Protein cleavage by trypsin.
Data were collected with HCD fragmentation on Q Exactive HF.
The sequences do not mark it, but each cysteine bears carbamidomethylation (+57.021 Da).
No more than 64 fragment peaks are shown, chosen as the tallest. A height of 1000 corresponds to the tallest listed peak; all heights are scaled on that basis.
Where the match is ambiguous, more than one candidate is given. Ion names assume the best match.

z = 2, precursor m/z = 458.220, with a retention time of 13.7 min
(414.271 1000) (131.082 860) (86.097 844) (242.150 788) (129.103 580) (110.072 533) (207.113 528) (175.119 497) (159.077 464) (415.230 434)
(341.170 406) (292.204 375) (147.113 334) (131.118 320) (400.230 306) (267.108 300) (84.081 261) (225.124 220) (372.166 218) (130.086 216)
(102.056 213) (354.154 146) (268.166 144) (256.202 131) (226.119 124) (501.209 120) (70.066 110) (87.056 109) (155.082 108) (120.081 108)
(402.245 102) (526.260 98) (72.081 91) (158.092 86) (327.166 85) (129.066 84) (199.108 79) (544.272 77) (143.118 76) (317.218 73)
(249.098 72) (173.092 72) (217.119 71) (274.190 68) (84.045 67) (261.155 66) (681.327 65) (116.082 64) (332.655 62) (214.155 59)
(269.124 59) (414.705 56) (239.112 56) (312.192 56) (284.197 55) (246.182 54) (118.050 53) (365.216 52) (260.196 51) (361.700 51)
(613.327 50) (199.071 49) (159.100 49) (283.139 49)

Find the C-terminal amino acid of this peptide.
Lysine, i.e. K.

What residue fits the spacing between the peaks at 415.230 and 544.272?
The observed gap, 129.042, agrees with the residue mass of glutamate (E), 129.043.

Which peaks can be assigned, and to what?
- 147.113: y1 +K
- 261.155: y2 +N
- 415.230: y4 +PG
- 544.272: y5 +E
- 681.327: y6 +H
- 341.170: y6(2+)
- 414.705: y7(2+) +F
- 372.166: b3 +SFH
- 501.209: b4 +E
- 129.103: y1-H2O
- 130.086: y1-NH3
- 526.260: y5-H2O
- 332.655: y6-NH3(2+)
- 354.154: b3-H2O
- 207.113: a2
- 269.124: internal PGN
- 70.066: imm. P
- 84.045: imm. E-H2O
- 84.081: imm. K-NH3
- 87.056: imm. N
- 102.056: imm. E
- 110.072: imm. H
- 120.081: imm. F

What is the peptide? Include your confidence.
{"SFHEPGNK": "firm"}

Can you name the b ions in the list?
b3 and b4.

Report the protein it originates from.
DNA replication licensing factor MCM2 (mcm-2, Q9XXI9, Caenorhabditis elegans), residues 178 to 185.

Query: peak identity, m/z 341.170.
What appears at m/z 341.170 is y6(2+), namely the last 6 residues (HEPGNK), charge 2+.